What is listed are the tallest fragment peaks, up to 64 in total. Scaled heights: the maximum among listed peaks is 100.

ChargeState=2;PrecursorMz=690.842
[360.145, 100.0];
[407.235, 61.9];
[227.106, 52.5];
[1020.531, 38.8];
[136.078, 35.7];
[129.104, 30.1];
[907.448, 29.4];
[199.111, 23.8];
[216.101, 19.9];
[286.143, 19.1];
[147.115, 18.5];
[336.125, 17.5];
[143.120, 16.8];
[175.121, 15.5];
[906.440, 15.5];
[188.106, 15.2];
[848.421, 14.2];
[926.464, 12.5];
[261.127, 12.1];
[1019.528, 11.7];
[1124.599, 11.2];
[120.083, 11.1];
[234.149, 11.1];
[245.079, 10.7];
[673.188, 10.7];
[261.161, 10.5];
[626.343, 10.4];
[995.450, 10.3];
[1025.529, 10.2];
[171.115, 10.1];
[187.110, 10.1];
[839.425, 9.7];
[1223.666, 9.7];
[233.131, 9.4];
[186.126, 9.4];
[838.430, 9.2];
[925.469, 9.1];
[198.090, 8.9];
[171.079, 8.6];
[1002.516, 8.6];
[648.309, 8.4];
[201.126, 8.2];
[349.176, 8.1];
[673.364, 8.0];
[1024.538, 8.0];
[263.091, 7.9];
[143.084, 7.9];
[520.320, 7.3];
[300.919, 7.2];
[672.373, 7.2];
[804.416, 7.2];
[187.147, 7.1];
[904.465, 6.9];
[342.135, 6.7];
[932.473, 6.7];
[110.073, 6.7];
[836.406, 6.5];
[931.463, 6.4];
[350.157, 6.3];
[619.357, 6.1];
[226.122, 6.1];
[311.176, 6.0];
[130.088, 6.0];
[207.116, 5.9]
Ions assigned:
y1 147.12
y2 234.15
y3 349.18
y7 804.42
y8 932.47
b3 336.13
y1-H2O 129.10
y1-NH3 130.09
imm(Y) 136.08
Call: YGDLQLDQVN(+0.98)SK (medium)
Neutral mass: 1379.669 Da

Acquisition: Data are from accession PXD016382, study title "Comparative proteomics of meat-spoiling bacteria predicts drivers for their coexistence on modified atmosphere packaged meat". Experimental condition: material: bacterial cells; medium: meat simulation medium; time: exponential growth phase. For digestion, trypsin was used. Peptides were fragmented with HCD and the spectra were recorded on Q Exactive HF-X.